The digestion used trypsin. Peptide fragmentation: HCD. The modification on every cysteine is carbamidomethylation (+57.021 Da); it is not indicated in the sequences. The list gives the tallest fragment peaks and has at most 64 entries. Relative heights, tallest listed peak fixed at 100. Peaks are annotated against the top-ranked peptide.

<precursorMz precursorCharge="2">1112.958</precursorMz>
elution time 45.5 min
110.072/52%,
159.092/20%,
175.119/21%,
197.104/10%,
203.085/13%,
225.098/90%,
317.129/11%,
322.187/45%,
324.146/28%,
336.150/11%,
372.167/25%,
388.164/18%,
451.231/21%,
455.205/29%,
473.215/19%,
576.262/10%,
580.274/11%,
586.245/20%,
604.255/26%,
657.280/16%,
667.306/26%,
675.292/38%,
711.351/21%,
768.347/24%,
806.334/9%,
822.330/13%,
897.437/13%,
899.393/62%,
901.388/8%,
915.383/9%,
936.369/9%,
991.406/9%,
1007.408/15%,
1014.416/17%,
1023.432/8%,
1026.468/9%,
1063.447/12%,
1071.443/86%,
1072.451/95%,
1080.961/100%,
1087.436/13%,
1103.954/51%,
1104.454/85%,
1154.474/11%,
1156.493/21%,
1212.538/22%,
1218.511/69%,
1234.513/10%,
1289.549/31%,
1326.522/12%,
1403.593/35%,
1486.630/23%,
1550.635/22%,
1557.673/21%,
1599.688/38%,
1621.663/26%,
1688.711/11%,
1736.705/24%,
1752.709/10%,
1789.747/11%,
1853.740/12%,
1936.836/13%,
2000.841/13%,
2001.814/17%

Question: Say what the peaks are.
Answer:
175.119 → y1
322.187 → y2
451.231 → y3
580.274 → y4
667.306 → y5
768.347 → y6
899.393 → y7
1014.416 → y8
1071.443 → y9
1218.511 → y10
1289.549 → y11
1403.593 → y12
1550.635 → y13
1621.663 → y14
1752.709 → y15
1853.740 → y16
225.098 → b2
372.167 → b3
473.215 → b4
604.255 → b5
675.292 → b6
822.330 → b7
936.369 → b8
1007.408 → b9
1154.474 → b10
1326.522 → b12
1486.630 → y13-CH4SO
1557.673 → y14-CH4SO
1688.711 → y15-CH4SO
1789.747 → y16-CH4SO
455.205 → b4-H2O
586.245 → b5-H2O
657.280 → b6-H2O
197.104 → a2
576.262 → a5
1080.961 → precursor-CH4SO++
1103.954 → precursor-H2O++
1104.454 → precursor-NH3++
203.085 → int MA
110.072 → Imm-H
1072.451 → y9 M+1

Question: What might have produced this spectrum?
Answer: HSFTMAM(+15.99)NAFGDMTSEEFR
Certainty: very strong